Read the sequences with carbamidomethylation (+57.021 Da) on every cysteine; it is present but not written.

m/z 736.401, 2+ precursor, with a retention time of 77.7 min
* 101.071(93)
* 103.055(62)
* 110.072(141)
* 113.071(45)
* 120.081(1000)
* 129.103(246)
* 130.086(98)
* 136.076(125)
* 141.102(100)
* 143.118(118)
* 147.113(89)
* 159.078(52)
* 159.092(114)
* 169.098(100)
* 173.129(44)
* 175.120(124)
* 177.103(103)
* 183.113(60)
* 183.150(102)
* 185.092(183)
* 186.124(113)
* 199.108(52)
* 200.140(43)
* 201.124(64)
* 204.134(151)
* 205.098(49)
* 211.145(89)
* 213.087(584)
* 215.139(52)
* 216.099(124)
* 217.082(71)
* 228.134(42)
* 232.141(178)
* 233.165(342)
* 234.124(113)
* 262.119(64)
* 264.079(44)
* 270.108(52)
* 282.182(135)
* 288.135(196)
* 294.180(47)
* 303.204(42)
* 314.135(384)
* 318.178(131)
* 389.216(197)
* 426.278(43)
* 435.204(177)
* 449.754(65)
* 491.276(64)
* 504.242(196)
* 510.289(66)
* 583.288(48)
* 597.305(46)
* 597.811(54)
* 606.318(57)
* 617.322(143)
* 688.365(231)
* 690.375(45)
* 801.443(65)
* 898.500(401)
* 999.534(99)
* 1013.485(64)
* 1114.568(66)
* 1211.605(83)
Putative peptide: not identified

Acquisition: Organisms in this study: Escherichia coli and Homo sapiens. Conditions of this sample: strain: HEK-293; material: cells; method: Q Exactive, data-dependent HCD, unlabeled. The proteins had been digested by trypsin. Fragment ions were generated by HCD.